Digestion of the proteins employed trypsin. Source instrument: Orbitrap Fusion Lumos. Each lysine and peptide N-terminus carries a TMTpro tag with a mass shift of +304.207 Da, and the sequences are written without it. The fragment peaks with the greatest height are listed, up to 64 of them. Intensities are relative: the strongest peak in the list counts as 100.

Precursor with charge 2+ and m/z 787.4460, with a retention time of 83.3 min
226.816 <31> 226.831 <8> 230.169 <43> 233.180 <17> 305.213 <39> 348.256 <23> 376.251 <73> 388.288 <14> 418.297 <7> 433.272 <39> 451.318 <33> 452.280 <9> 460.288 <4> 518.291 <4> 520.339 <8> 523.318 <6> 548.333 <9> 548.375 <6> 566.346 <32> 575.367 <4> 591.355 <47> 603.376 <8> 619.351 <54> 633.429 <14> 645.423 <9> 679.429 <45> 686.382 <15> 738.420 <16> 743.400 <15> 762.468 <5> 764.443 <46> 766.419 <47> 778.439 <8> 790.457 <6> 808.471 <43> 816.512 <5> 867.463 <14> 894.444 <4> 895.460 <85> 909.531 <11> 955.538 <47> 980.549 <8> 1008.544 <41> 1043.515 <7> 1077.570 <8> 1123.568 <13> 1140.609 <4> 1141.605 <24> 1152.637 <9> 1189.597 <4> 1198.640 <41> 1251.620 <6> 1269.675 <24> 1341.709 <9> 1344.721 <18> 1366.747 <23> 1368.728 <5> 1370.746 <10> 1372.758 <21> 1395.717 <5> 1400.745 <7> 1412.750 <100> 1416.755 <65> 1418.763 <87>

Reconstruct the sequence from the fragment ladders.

A precursor at m/z 787.4460 with charge 2+ means a neutral mass of 1572.877 Da.

The y series goes from the C-terminus, and its starting value is water plus a proton (19.018):
y1 451.318: +432.300 = K(+304.21)
y2 566.346: +115.028 = a mass that would fit D
y3 679.429: +113.083 = L/I
y4 808.471: +129.042 = E
y5 955.538: +147.067 = F
y7 1198.640: +243.102 = a gap that could be D + Q, or E + N, or G + W
Last y ion to MH+: 375.24 = A with the terminal +304.21

Reading from the N-terminal end, the b series starts at a proton (1.007):
b1 376.251: +375.244 = A with the terminal +304.21
b2 433.272: +57.021 = G
b3 619.351: +186.079 = W
b4 766.419: +147.068 = F
b5 895.460: +129.041 = E
b6 1008.544: +113.084 = L/I
b7 1123.568: +115.024 = a mass that would fit D
Beyond the last b ion, up to the whole peptide (MH+, less water): 432.31 = K(+304.21)

Sequence with mass gaps: AGWFEL(115.024 Da)K. I and L are not distinguished.

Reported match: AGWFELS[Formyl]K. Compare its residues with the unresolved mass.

115.024: S[Formyl], 115.027 by calculation
The peptide's calculated mass is 1572.880 Da.

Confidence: 90%
Ions assigned: 305.213 is tag ion, 348.256 is a1, 376.251 is b1, 433.272 is b2, 451.318 is y1, 548.333 is y2-H2O, 566.346 is y2, 591.355 is a3, 619.351 is b3, 679.429 is y3, 738.420 is a4, 766.419 is b4, 778.439 is parent-H2O++, 790.457 is y4-H2O, 808.471 is y4, 867.463 is a5, 895.460 is b5, 955.538 is y5, 980.549 is a6, 1008.544 is b6, 1123.568 is b7, 1198.640 is y7